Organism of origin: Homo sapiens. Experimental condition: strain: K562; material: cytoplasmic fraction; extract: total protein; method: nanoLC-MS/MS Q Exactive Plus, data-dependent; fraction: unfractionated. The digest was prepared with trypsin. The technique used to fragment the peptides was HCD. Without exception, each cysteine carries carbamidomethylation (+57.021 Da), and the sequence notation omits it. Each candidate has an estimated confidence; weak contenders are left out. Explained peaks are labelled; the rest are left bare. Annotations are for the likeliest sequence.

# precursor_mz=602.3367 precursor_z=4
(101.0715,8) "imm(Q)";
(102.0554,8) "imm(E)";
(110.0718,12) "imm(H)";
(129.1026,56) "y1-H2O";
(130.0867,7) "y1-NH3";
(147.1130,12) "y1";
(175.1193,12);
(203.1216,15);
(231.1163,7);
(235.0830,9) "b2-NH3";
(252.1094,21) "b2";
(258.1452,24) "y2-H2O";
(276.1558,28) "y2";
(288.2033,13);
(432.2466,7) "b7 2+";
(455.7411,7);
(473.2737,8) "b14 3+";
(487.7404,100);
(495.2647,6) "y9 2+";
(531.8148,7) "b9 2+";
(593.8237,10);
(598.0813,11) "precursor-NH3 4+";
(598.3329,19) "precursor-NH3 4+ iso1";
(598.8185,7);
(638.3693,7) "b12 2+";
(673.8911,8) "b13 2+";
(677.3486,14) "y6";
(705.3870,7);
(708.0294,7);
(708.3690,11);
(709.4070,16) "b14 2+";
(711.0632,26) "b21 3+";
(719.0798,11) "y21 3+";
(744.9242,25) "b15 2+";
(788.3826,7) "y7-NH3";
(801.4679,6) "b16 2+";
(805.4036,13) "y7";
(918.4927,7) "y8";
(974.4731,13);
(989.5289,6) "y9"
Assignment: NHKLRVDKAAAAAAALQAKSDEK (99%)
Modifications: none; Elemental formula: C102H176N34O33; Calculated mass: 2405.3139 Da; Intensity explained: 65%; Bonds covered: 11 of 22